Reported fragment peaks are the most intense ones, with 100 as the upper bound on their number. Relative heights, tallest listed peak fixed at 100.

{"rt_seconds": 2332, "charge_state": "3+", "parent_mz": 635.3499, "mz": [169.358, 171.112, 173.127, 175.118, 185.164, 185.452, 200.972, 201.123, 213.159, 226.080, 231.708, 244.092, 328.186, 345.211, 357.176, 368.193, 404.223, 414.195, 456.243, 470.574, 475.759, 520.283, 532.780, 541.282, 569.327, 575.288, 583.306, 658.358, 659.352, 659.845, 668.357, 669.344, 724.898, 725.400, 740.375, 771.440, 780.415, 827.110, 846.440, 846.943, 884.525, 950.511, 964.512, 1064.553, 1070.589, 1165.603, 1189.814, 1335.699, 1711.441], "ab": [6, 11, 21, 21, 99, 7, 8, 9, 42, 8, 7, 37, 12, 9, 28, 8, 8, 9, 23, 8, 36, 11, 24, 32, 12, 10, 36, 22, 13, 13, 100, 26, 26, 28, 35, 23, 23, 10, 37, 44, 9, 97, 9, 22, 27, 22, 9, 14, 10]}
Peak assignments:
internal IG	171.112
y_1	175.118
a_2	185.164
b_2	213.159
internal DQ	244.092
b_3	328.186
internal IDQ	357.176
y_3	404.223
internal DQIG	414.195
b_4	456.243
y_8 2+	475.759
y_9 2+	532.780
y_4	541.282
b_5	569.327
y_10 2+	583.306
y_12-H2O 2+	659.352
y_12-NH3 2+	659.845
y_12 2+	668.357
y_5	669.344
y_13 2+	724.898
y_13 2+ M+1	725.400
y_6	740.375
y_14-NH3 2+	780.415
y_15 2+	846.440
y_15 2+ M+1	846.943
y_8	950.511
y_9	1064.553
y_10	1165.603
y_12	1335.699
Best hit: VIDQIGLTNPLAQHTQR
Assignment confidence: 99%
Other contenders: nothing close
Calculated monoisotopic mass: 1903.0276 Da
Error: +0.2 ppm
Matched intensity: 80%
Protein: Probable conserved transmembrane protein (MSMEG_6400, A0R625)
Measured neutral mass: 1903.028 Da
Order taken from the database: V1-I2, G6-L7, P10-L11, T15-Q16

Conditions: organism=Mycolicibacterium smegmatis. Experimental condition: material: cells; genotype: CarD-FLAG; treatment: anhydrotetracycline induction; dose: 1 ng/mL anhydrotetracycline; time: stationary phase (24 h); medium: Middlebrook 7H9 with 0.2% glycerol and 0.05% Tween 80; extract: anti-FLAG immunoprecipitation eluate. Peptides were produced with trypsin as the protease. Run on Orbitrap Fusion Lumos, fragmented with HCD.